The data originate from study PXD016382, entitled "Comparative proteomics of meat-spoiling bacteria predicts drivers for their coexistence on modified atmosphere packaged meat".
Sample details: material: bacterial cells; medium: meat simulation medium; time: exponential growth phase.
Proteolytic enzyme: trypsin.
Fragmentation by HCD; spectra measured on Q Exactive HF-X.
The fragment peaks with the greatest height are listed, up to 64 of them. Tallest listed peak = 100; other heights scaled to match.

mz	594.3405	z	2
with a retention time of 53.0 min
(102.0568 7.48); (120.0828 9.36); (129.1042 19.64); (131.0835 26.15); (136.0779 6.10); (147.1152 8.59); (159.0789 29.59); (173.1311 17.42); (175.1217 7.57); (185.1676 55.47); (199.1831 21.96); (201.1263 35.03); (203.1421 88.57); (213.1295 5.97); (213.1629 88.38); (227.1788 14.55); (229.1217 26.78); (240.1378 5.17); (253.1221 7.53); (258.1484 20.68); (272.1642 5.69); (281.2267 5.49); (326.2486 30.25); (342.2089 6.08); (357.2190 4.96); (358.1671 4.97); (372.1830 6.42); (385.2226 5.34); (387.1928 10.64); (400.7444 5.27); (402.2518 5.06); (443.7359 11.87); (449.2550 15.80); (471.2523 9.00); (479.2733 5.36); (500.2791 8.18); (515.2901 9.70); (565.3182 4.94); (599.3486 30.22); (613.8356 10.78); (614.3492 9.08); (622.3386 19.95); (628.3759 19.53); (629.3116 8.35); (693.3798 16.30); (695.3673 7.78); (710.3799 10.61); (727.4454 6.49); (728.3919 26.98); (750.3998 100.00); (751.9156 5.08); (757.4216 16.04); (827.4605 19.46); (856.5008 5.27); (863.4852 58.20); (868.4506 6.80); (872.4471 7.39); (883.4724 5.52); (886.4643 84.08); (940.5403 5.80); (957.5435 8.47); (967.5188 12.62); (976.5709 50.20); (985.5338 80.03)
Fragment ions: 203.1421 -> y2; 886.4643 -> b8; 985.5338 -> b9; 159.0789 -> b2; 131.0835 -> a2; 258.1484 -> b3; 628.3759 -> b6; 757.4216 -> b7; 967.5188 -> b9-H2O; 443.7359 -> b8^2; 387.1928 -> b4; 515.2901 -> b5; 471.2523 -> int IEEV; 957.5435 -> a9; 500.2791 -> int EKIE; 102.0568 -> Imm-E; 868.4506 -> b8-H2O; 372.1830 -> int IEE; 342.2089 -> int EVL; 240.1378 -> b3-H2O; 358.1671 -> int EEV; 357.2190 -> int VEK
Hits:
#1 SAVEKIEEVLA [99%]
Modified residues: none | Molecular formula: C52H90N12O19 | Calculated monoisotopic mass: 1186.6445 Da | Bond coverage: 8 of 10 | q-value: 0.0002 | From protein: Large ribosomal subunit protein uL4 (rplD, A0A1D2KCZ3) | Protein's organism: Brochothrix thermosphacta | Precursor neutral mass: 1186.666 Da | Order not fixed by the main ion series: S1-A2, L10-A11
Probably co-isolated: IVILGAGYGGLR, charge 2, m/z 594.87; its peaks: 175.1217 -> y1; 213.1629 -> b2; 326.2486 -> b3; 402.2518 -> y4; 565.3182 -> y5; 622.3386 -> y6; 693.3798 -> y7; 750.3998 -> y8; 863.4852 -> y9; 976.5709 -> y10